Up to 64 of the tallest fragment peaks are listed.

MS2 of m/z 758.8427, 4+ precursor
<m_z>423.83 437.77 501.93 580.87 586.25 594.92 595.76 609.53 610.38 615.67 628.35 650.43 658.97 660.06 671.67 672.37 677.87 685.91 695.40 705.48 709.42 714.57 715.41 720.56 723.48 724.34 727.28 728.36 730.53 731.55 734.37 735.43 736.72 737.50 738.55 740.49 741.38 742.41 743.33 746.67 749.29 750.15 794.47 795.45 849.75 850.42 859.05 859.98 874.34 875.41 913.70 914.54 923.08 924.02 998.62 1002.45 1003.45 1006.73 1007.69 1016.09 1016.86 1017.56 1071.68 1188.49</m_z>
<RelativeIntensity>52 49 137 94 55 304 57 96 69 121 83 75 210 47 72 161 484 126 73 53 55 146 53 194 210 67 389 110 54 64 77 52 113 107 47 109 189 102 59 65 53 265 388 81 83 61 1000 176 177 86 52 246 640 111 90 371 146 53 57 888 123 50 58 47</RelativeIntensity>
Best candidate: DIHDFVFQWQEDETNGHEAPM[Oxidation]TEIK
P(correct): 99%
Close rivals: none found
Formula: C133H190N34O46S
Calculated monoisotopic mass: 3031.3294 Da
Error: +4.0 ppm
Share of listed intensity explained: 64%
Peak identities: 437.77 -> b7++ | 501.93 -> b8++ | 594.92 -> b9++ | 615.67 -> y16+++ | 628.35 -> b5 | 658.97 -> b10++ | 672.37 -> y12++ | 677.87 -> y17+++ | 720.56 -> y18+++ | 723.48 -> b11++ | 727.28 -> b6 | 728.36 -> b6 M+1 | 734.37 -> y6 | 736.72 -> y13++ | 794.47 -> y14++ | 859.05 -> y15++ | 874.34 -> b7 | 875.41 -> b7 M+1 | 923.08 -> y16++ | 1002.45 -> b8 | 1003.45 -> b8 M+1 | 1016.09 -> y17++ | 1188.49 -> b9

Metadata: Recorded for this sample: run type: standard; material: synthetic tryptic peptide pool. MS2 spectra: CID, acquired on Orbitrap Fusion ETD. Expect fragment mass errors of up to 0.5 m/z. Source: synthetic peptides.